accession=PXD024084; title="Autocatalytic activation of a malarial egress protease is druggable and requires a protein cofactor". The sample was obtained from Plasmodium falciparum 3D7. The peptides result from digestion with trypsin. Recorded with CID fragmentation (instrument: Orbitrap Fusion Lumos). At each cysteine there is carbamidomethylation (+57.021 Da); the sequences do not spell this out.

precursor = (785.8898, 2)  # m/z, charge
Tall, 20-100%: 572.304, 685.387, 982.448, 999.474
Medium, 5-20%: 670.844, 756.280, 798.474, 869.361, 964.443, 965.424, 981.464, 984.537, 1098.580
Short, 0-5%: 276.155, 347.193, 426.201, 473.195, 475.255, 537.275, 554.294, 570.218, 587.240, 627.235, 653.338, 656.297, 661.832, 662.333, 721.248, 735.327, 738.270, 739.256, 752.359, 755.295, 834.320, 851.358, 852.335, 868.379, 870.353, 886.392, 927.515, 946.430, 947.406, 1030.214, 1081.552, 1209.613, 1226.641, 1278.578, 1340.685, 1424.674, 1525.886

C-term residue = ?
Lysine [K].

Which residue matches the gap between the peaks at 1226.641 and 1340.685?
That is a gap of 114.044, so it matches asparagine (N) (residue mass 114.043).

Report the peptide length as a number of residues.
14 residues in total.

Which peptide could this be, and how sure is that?
TENQNGELLPQAEK (99%)

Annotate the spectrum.
* 276.155 = y(2)
* 347.193 = y(3)
* 426.201 = PQAE internal
* 473.195 = b(4)
* 475.255 = y(4)
* 554.294 = y(5)-18
* 570.218 = b(5)-17
* 572.304 = y(5)
* 587.240 = b(5)
* 627.235 = b(6)-17
* 661.832 = y(12)-18^2+
* 662.333 = y(12)-17^2+
* 670.844 = y(12)^2+
* 685.387 = y(6)
* 755.295 = b(7)-18
* 756.280 = b(7)-17
* 798.474 = y(7)
* 868.379 = b(8)-18
* 869.361 = b(8)-17
* 886.392 = b(8)
* 927.515 = y(8)
* 981.464 = b(9)-18
* 982.448 = b(9)-17
* 984.537 = y(9)
* 999.474 = b(9)
* 1081.552 = y(10)-17
* 1098.580 = y(10)
* 1209.613 = y(11)-17
* 1226.641 = y(11)
* 1340.685 = y(12)
* 1424.674 = b(13)

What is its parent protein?
Ring-exported protein 1 (PF3D7_0935900, Q8I2G1), residues 445 to 458.

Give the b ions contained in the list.
b4, b5, b8, b9 and b13.

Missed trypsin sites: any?
Zero.

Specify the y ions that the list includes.
y2, y3, y4, y5, y6, y7, y8, y9, y10, y11 and y12.